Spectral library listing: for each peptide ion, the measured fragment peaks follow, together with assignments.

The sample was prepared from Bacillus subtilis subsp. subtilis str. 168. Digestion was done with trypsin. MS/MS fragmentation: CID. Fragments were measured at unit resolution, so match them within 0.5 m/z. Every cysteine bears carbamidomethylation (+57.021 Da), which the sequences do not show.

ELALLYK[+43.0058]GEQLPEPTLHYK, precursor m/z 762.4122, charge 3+
    381.26: 4.5
    409.20: 14.9 "b4-H2O or y10+++"
    459.31: 9.2
    493.06: 11.4 "y8++"
    502.48: 4.0
    522.38: 12.6
    530.29: 8.3
    535.32: 4.5
    540.31: 4.2
    546.26: 4.3
    549.45: 6.9
    573.20: 3.7
    606.38: 4.6
    620.53: 5.5
    626.35: 4.1
    643.41: 5.6
    649.26: 6.1
    653.95: 5.5
    658.39: 5.3
    667.60: 10.6
    669.65: 4.1
    682.13: 12.3
    683.34: 4.9
    684.67: 4.5
    685.56: 6.7
    688.63: 3.8
    696.29: 3.9
    703.55: 4.2 "b6"
    706.61: 27.1 "y12++"
    708.76: 4.7
    709.52: 3.8
    710.23: 4.1
    713.49: 3.7
    716.61: 5.2
    718.75: 6.8
    719.56: 12.9 "y18+++"
    720.70: 5.1
    726.37: 4.8
    729.30: 3.8
    730.66: 4.0
    731.82: 5.9
    732.85: 8.7
    733.89: 4.7
    734.82: 4.1
    736.58: 8.1
    739.18: 3.7
    740.72: 11.7
    741.50: 22.0
    742.30: 23.7
    743.17: 4.3
    744.51: 11.0
    745.53: 12.9
    747.94: 38.0
    748.65: 17.0
    750.72: 12.9
    752.55: 4.5
    753.64: 15.6
    791.98: 15.3 "y13++"
    792.60: 7.4
    829.63: 4.1
    835.09: 4.0
    842.67: 7.0
    852.33: 13.6
    856.50: 3.6 "b7-H2O"
    864.83: 16.5
    865.61: 8.8
    873.66: 100.0 "y14++"
    874.56: 8.9
    881.51: 5.7
    885.12: 3.8
    892.11: 4.3
    900.15: 8.4
    900.96: 8.0
    908.60: 5.8
    921.53: 18.2
    922.29: 7.8
    930.29: 90.9 "y15++"
    931.63: 5.7 "b8"
    943.81: 3.7
    944.82: 4.1
    947.74: 3.7
    957.62: 5.1
    965.51: 5.7
    971.85: 4.4
    972.99: 5.2
    974.97: 5.4
    975.93: 4.2
    984.60: 18.0 "y8"
    985.73: 6.0 "y8 M+1"
    986.87: 20.7 "y16++"
    994.37: 9.8
    995.59: 5.7
    1014.02: 7.3
    1022.35: 29.8 "y17++"
    1040.71: 4.0
    1056.61: 6.0
    1065.01: 4.3
    1065.71: 6.4
    1136.60: 5.1
    1264.81: 4.9
How sure: 0.90

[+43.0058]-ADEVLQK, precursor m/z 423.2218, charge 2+
    127.18: 1.4
    129.19: 2.1
    130.11: 3.5 "y1-NH3"
    147.05: 12.5 "y1"
    187.12: 2.3
    215.13: 2.9
    229.15: 1.3
    230.07: 5.6 "b2"
    245.04: 3.5
    257.20: 2.2 "y2-H2O"
    258.16: 3.9 "y2-NH3"
    275.18: 8.7 "y2"
    290.33: 2.5
    294.11: 12.9
    295.16: 2.2
    307.09: 1.3
    308.25: 1.6
    315.79: 2.4
    323.14: 2.4
    324.11: 1.5
    329.69: 1.3
    331.04: 1.4
    335.49: 1.4
    337.42: 1.4
    343.10: 2.3
    344.23: 1.6
    357.43: 2.1
    359.13: 8.0 "b3"
    363.16: 1.7
    366.25: 6.7
    367.25: 3.1
    370.14: 2.3
    373.10: 1.7
    374.18: 2.6
    377.29: 1.8
    379.48: 1.4
    380.84: 2.5
    384.10: 1.5
    385.34: 2.0
    386.56: 3.4
    388.23: 15.3 "y3"
    392.83: 20.7
    393.91: 1.6
    395.09: 2.7
    396.08: 1.8
    398.05: 1.4
    400.31: 3.7
    401.61: 100.0
    402.67: 20.5
    405.03: 11.4
    405.97: 4.0
    407.49: 1.8
    408.42: 10.6
    409.57: 3.0
    411.13: 3.4
    414.03: 31.4 "prec-H2O++"
    414.76: 22.4
    416.83: 1.9
    417.46: 1.8
    458.12: 25.9 "b4"
    466.42: 1.8
    467.18: 1.6
    467.90: 1.5
    469.34: 1.4
    475.87: 1.6
    479.53: 3.8
    482.50: 2.4
    484.18: 1.9
    487.64: 46.3
    488.34: 16.3
    489.91: 1.5
    503.42: 1.8
    510.16: 1.4
    519.44: 1.5
    525.33: 4.1
    533.77: 9.9
    545.99: 2.7
    546.94: 3.3
    554.45: 10.9
    555.91: 5.8
    556.90: 2.6
    559.40: 1.6
    560.45: 4.6
    561.48: 3.1
    567.41: 1.6
    569.72: 2.9
    571.22: 30.8 "b5"
    584.49: 2.5
    589.29: 2.0
    616.40: 11.9 "y5"
    625.36: 1.9
    626.19: 1.5
    630.39: 10.2
    631.50: 3.8
    681.35: 1.9
    684.85: 1.5
    699.32: 10.4 "b6"
    713.40: 2.8 "y6-H2O"
    714.42: 6.2 "y6-NH3"
    731.37: 38.0 "y6"
How sure: 0.85